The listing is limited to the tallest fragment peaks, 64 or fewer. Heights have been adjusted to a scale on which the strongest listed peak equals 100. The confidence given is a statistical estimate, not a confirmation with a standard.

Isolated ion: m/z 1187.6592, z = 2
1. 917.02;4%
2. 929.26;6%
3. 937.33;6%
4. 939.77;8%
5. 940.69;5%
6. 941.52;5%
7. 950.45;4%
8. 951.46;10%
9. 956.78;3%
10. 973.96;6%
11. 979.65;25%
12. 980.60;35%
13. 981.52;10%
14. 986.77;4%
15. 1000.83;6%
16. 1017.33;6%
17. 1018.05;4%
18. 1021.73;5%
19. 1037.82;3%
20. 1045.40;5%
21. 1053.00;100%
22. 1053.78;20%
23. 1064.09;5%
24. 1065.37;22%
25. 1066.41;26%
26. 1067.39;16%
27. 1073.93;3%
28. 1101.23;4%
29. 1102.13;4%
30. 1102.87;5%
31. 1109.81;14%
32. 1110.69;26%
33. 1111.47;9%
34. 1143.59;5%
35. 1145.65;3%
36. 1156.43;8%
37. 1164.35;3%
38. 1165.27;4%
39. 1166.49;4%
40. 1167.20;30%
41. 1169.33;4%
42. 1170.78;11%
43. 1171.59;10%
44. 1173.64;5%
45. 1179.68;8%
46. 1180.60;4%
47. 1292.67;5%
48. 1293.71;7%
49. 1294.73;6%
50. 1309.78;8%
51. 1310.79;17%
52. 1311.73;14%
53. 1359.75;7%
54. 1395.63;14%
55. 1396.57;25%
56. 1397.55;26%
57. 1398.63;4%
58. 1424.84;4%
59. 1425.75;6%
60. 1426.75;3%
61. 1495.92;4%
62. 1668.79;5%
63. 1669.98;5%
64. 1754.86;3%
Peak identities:
* 979.65 = y4
* 1309.78 = y7
* 1424.84 = y8
* 950.45 = b6
* 1065.37 = b7
* 1395.63 = b10
* 1292.67 = y7-NH3
Candidates: {"(tmt)-ISNYGWDQSDK(tmt)FVK(tmt)": "60%"}
Neutral mass: 2373.304 Da

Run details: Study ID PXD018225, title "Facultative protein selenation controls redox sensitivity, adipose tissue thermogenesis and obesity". The sample was taken from Mus musculus. Enzymatic digestion was performed using trypsin. Run on LTQ Orbitrap Velos, fragmented with CID. Fragment masses are of low resolution, good to about 0.5 m/z.